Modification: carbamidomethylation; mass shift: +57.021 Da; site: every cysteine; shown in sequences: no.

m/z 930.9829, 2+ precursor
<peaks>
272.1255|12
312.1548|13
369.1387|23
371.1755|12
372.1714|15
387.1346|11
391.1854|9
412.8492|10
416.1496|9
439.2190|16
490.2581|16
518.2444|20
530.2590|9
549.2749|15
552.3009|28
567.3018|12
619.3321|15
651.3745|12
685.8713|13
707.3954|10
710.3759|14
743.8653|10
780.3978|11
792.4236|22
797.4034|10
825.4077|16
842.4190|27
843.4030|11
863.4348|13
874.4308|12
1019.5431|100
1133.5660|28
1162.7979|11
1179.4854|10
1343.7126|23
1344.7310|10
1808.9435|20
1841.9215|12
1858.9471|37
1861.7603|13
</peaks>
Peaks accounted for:
439.2190	y3 +YEK
552.3009	y4 +L
651.3745	y5 +V
1019.5431	y9
1133.5660	y10 +N
567.3018	y10++
1343.7126	y12 +PL
874.4308	y16++
518.2444	b5
842.4190	b8 +PLN
312.1548	b3-H2O
710.3759	b7-H2O
825.4077	b8-NH3
272.1255	int(EAA)
Proposed sequence: IDTTSPLNPEAAVLYEK (fairly confident)
Theoretical neutral mass: 1859.9517 Da
Taxon: Mus musculus
Measured neutral mass: 1859.951 Da
Order taken from the database: D2-S5, P6-L7, P9-A12, Y15-K17

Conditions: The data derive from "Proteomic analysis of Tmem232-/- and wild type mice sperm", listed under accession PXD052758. The sample was taken from Mus musculus. Sample conditions: material: sperm from caudal epididymis; time: 8 weeks old; multiplexed genotypes: Tmem232 knockout and wild type. Proteins were digested with trypsin. Acquired on timsTOF Pro. Where isotope peaks gave a fragment's charge, it was converted to its singly charged m/z.